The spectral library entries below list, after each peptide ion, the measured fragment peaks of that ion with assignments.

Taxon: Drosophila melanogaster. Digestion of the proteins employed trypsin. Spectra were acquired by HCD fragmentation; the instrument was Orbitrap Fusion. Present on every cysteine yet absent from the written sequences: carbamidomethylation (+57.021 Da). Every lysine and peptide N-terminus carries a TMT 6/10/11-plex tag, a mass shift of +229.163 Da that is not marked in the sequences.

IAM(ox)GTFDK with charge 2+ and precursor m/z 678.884
120.081 | 24 "imm(F)"
173.149 | 45
176.159 | 46
186.152 | 26
188.159 | 35
230.169 | 719 "intact tag"
260.204 | 17
273.212 | 31
287.227 | 17
288.235 | 20
301.242 | 22
315.259 | 437 "a1+"
330.270 | 16
331.240 | 17
343.253 | 254 "b1+"
360.256 | 27
376.275 | 374 "y1+"
386.296 | 55 "a2+"
414.291 | 161 "b2+"
491.301 | 54 "y2+"
497.328 | 52 "b3-CH4SO+"
546.382 | 22
554.350 | 27 "b4-CH4SO+"
618.852 | 30
624.869 | 25
625.860 | 18
627.401 | 22
637.878 | 33
638.370 | 107 "y3+"
646.883 | 1000 "p-CH4SO++"
655.397 | 54 "b5-CH4SO+"
671.372 | 58
721.351 | 17
739.416 | 37 "y4+"
747.385 | 29
748.456 | 23
774.469 | 15
793.386 | 16
796.440 | 154 "y5+"
802.464 | 24 "b6-CH4SO+"
811.435 | 14
851.441 | 26
853.462 | 18
863.482 | 14
879.477 | 138 "y6-CH4SO+"
917.492 | 151 "b7-CH4SO+"
922.485 | 24
924.498 | 17
932.503 | 14
935.503 | 57
950.513 | 276 "y7-CH4SO+"
978.510 | 16
981.493 | 22 "b7+"
1063.597 | 85
1117.615 | 23
1119.633 | 14
1120.621 | 24
1134.635 | 223
1135.633 | 223
1137.643 | 126
1138.640 | 138
1198.631 | 27
1199.626 | 28
1201.647 | 18
Confidence: 0.99